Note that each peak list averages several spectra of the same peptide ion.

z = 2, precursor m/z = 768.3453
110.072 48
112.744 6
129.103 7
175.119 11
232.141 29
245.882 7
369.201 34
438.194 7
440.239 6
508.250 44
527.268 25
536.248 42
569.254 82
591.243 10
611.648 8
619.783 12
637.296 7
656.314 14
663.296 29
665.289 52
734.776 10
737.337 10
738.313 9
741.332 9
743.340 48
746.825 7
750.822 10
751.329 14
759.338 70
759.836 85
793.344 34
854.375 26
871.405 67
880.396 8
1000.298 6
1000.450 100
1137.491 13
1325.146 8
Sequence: Q(pyro)VSTHEQSESAHGR
Certainty: almost certain, 99%
Matched peaks: 110.072 -> H immonium | 175.119 -> y1 | 232.141 -> y2 | 369.201 -> y3 | 440.239 -> y4 | 508.250 -> a5 | 527.268 -> y5 | 536.248 -> b5 | 569.254 -> y10²⁺ | 619.783 -> y11²⁺ | 637.296 -> a6 | 656.314 -> y6 | 663.296 -> y12²⁺ | 665.289 -> b6 | 743.340 -> y7 | 759.338 -> precursor-H2O²⁺ | 759.836 -> precursor-NH3²⁺ | 793.344 -> b7 | 854.375 -> y8-NH3 | 871.405 -> y8 | 880.396 -> b8 | 1000.450 -> y9 | 1137.491 -> y10

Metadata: The sample under study is from Escherichia coli. Ion dissociation was performed by HCD.